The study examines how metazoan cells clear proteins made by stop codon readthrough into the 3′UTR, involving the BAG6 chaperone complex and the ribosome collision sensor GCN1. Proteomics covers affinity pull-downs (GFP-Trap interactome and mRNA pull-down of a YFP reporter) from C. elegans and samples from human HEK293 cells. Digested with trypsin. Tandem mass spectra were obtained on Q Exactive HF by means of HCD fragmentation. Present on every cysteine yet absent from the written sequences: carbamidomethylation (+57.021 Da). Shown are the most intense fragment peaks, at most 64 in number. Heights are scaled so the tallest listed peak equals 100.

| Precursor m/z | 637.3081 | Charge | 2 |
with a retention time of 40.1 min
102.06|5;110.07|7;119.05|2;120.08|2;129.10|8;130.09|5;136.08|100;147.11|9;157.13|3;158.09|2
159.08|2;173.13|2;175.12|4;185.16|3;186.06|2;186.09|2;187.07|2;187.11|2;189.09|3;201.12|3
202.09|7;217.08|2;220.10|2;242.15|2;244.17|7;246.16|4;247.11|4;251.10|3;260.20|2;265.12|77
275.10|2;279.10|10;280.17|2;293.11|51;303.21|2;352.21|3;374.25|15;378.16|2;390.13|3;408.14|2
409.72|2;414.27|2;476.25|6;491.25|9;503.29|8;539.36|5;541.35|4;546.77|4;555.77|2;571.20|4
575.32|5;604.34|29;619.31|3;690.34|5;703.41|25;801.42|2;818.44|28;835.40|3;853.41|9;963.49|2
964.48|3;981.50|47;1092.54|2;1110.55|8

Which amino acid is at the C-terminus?
The residue is lysine (K).

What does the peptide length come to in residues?
Residues: 10.

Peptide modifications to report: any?
Nope.

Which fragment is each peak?
136.08	imm Y
265.12	a(2)
293.11	b(2)
981.50	y(8)
604.34	y(5)
818.44	y(7)
703.41	y(6)
374.25	y(3)
279.10	internal YD
491.25	y(8)^2
147.11	y(1)
129.10	y(1)-H2O
503.29	y(4)
1110.55	y(9)
102.06	imm E
130.09	y(1)-NH3
546.77	y(9)-H2O^2
571.20	b(4)
390.13	internal EYD-H2O
251.10	internal YD-CO
201.12	internal VT
964.48	y(8)-NH3
352.21	y(6)^2
409.72	y(7)^2
378.16	internal YDV
963.49	y(8)-H2O
555.77	y(9)^2
408.14	internal EYD
303.21	y(2)
173.13	internal VT-CO
275.10	b(2)-H2O

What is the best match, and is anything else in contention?
YEYDVTEARK
Probability correct: 99%